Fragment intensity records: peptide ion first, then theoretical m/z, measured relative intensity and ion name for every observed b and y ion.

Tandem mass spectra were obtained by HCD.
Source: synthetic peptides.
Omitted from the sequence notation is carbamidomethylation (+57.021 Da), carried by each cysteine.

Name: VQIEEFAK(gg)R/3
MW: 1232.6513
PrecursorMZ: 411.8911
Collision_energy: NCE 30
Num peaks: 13
175.119 37 y1
228.134 87 b2
244.651 5 y3++
318.185 9 y4++
341.218 12 b3
417.257 55 y2
470.261 10 b4
488.294 100 y3
530.277 17 b8++
599.304 10 b5
635.362 75 y4
764.405 79 y5
893.448 70 y6

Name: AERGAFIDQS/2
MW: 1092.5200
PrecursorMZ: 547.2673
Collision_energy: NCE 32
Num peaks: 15
106.050 6 y1
201.087 2 b2
234.108 10 y2
316.661 4 b6++
349.135 4 y3
357.188 7 b3
373.203 3 b7++
414.210 2 b4
430.717 14 b8++
485.247 15 b5
632.315 100 b6
745.399 77 b7
860.426 78 b8
893.448 1 y8
988.485 5 b9

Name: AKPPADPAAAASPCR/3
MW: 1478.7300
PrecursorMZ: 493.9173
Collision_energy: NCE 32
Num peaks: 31
175.119 13 y1
200.139 25 b2
216.605 23 y3++
260.121 12 y4++
290.658 3 b6++
295.639 1 y5++
297.192 2 b3
335.150 6 y2
339.184 17 b7++
374.703 11 b8++
410.222 11 b9++
432.202 72 y3
445.740 4 b10++
450.721 3 y9++
465.282 1 b5
519.234 92 y4
580.309 31 b6
590.271 100 y5
592.280 10 y12++
640.806 40 y13++
661.309 65 y6
677.362 6 b7
732.346 54 y7
748.399 35 b8
803.383 8 y8
819.436 30 b9
890.473 16 b10
900.436 17 y9
961.510 4 b11
1015.463 2 y10
1183.552 1 y12

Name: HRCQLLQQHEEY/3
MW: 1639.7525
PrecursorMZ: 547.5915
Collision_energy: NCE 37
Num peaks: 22
147.587 3 b2++
182.081 46 y1
227.603 6 b3++
291.632 100 b4++
294.167 13 b2
348.174 69 b5++
404.716 34 b6++
454.198 12 b3
468.745 78 b7++
532.775 72 b8++
577.225 19 y4
582.257 48 b4
601.304 14 b9++
665.825 11 b10++
695.341 38 b5
705.284 2 y5
730.347 5 b11++
808.425 39 b6
833.342 4 y6
936.483 32 b7
946.427 5 y7
1064.542 32 b8

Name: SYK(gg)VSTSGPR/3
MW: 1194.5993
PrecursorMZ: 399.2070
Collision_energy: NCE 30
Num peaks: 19
136.589 3 y2++
165.100 2 y3++
175.119 12 y1
208.616 2 y4++
247.124 6 b3++
251.103 13 b2
259.140 2 y5++
272.172 15 y2
302.656 1 y6++
329.193 42 y3
340.174 1 b5++
416.225 100 y4
473.259 8 y8++
493.241 41 b3
517.273 48 y5
592.309 8 b4
604.305 80 y6
679.341 2 b5
703.373 17 y7

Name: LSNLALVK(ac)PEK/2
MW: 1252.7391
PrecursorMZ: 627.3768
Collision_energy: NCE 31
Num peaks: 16
147.113 7 y1
201.123 10 b2
315.166 41 b3
373.208 100 y3
378.237 1 y6++
428.250 9 b4
499.287 11 b5
543.314 46 y4
612.372 4 b6
642.382 35 y5
711.440 2 b7
755.466 55 y6
826.503 87 y7
939.587 16 y8
1053.630 12 y9
1140.662 9 y10

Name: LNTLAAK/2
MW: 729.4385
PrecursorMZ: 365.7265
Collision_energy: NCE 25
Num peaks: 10
147.113 16 y1
218.150 18 y2
228.134 33 b2
252.163 1 y5++
289.187 34 y3
329.182 8 b3
402.271 18 y4
442.266 1 b4
503.319 87 y5
617.362 100 y6

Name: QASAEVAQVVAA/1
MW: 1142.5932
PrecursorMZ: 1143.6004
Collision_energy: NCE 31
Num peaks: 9
200.103 57 b2
287.135 12 b3
358.172 19 b4
487.215 74 b5
586.283 100 b6
657.320 82 b7
785.379 82 b8
884.447 63 b9
983.516 19 b10